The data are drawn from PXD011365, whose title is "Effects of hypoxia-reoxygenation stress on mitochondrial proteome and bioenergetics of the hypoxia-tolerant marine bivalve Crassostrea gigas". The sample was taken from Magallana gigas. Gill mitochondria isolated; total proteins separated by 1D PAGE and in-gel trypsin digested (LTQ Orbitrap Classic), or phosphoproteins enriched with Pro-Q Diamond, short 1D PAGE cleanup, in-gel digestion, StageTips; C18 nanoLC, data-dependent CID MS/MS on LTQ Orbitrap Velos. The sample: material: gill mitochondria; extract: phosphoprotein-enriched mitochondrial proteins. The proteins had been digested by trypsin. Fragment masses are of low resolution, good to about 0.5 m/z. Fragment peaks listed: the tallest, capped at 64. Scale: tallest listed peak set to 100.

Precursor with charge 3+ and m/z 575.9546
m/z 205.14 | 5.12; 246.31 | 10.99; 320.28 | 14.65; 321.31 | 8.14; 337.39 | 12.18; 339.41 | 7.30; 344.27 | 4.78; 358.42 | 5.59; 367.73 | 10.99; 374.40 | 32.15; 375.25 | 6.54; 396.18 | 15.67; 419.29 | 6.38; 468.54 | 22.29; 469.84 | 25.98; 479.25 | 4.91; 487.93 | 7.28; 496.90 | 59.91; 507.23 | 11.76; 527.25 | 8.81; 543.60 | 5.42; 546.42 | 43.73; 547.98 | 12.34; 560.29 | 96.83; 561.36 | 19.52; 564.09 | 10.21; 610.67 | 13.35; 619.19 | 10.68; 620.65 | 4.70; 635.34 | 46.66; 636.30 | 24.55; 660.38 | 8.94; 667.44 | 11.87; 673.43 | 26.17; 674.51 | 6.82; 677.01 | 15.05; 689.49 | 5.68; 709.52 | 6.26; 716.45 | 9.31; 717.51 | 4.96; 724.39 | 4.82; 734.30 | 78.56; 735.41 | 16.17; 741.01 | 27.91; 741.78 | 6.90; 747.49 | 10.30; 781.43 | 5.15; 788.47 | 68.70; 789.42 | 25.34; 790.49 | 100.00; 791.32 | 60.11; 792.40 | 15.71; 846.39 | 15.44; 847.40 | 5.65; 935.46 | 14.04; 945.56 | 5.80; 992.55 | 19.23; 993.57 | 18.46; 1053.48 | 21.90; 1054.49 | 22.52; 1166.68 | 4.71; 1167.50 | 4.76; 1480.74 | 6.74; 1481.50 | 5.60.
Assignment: YDDIGAVGFDLWQVK 0.99
Intensity explained: 75%
Bond coverage: 12 of 14
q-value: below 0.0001
Fragment matches:
246.31: y2+
337.39: y5++
367.73: b7++
374.40: y3+
375.25: y3+ 13C
396.18: b8++
468.54: y7++
469.84: b9++
479.25: a4+
487.93: y8-H2O++
496.90: y8++
507.23: b4+
527.25: b10++
546.42: y9++
560.29: y4+
561.36: y4+ 13C
564.09: b5+
610.67: y11++
635.34: b6+
636.30: b6+ 13C
673.43: y5+
674.51: y5+ 13C
677.01: b12++
724.39: y13++
734.30: b7+
735.41: b7+ 13C
741.01: b13++
781.43: b14-H2O++
788.47: y6+
789.42: y6+ 13C
790.49: b14++
935.46: y7+
992.55: y8+
1053.48: b10+
1166.68: b11+
1480.74: b13+